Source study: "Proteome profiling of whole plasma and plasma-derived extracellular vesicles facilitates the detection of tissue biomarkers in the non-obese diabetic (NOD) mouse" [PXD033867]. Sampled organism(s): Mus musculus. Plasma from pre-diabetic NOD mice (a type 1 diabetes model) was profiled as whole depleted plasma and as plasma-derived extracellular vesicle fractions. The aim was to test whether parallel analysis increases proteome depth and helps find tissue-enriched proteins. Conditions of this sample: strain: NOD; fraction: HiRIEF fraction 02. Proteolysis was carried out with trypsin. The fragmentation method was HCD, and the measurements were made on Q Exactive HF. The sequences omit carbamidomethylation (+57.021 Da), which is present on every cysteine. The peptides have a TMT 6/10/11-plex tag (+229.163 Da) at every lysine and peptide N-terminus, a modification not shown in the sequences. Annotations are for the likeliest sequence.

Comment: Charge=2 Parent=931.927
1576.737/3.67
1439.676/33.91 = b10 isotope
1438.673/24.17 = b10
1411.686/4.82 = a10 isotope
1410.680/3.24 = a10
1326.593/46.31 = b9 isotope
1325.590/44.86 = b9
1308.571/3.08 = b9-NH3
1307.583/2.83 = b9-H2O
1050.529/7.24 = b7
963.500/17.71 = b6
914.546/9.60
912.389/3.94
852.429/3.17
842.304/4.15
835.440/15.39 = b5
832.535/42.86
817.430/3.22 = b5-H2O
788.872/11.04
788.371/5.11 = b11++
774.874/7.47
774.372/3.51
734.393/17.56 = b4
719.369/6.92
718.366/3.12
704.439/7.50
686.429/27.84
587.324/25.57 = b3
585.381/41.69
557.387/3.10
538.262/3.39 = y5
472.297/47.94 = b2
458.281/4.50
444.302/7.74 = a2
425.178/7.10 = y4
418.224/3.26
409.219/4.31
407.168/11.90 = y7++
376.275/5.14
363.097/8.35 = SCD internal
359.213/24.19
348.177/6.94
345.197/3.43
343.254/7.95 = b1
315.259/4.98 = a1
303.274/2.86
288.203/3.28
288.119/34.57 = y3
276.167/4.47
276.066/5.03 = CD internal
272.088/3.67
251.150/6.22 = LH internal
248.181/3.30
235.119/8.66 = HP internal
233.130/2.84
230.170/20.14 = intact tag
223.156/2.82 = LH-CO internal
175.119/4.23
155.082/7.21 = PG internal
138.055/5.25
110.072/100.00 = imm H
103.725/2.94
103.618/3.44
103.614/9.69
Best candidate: IEDFTQSCDLHPGD (prob. 0.99)
Cleavages seen: 10 of 13 | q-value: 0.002 | Protein: HMW kininogen-II (Kng2, Q6S9I3) | Species: Mus musculus | Neutral mass: 1861.839 Da | Order not shown by the fragments: C8-D9, P12-D14